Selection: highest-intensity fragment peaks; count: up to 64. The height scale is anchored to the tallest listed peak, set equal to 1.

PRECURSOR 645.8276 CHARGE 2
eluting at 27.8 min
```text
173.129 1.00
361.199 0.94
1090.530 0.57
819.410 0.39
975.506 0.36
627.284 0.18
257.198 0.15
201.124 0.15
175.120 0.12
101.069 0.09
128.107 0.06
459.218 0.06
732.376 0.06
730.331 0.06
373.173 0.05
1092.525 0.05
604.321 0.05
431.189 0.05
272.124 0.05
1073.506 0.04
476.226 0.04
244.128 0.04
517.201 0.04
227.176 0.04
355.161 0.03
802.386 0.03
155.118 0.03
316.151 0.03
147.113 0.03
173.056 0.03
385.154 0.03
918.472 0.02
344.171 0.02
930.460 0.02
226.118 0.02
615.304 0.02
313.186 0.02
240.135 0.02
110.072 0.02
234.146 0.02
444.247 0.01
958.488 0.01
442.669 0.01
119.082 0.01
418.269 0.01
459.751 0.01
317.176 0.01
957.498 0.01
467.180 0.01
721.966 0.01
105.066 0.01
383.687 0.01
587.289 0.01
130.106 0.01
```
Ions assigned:
| m/z | ion |
|---|---|
| 173.129 | a2 |
| 361.199 | y2 |
| 1090.530 | y9 |
| 819.410 | y6 |
| 975.506 | y8 |
| 201.124 | b2 |
| 175.120 | y1 |
| 459.218 | SQKD internal |
| 732.376 | y5 |
| 373.173 | b4 |
| 604.321 | y4 |
| 272.124 | VDG internal |
| 1073.506 | y9-NH3 |
| 476.226 | y3 |
| 244.128 | KD internal |
| 355.161 | b4-H2O |
| 802.386 | y6-NH3 |
| 316.151 | b3 |
| 173.056 | DG internal |
| 344.171 | y2-NH3 |
| 930.460 | b9 |
| 957.498 | y8-H2O |
Likeliest peptide: TVDGVSQKDWR
Confidence in the match: high
PTMs: none
Theoretical neutral mass: 1289.6364 Da
Intensity explained: 79%
Cleavages seen: 9 of 10
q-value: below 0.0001
Residues whose order the peaks leave open: T1-V2

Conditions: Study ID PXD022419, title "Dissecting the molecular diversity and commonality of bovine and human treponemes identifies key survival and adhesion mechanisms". Digestion was done with trypsin. Measurements were performed with Q Exactive as the instrument.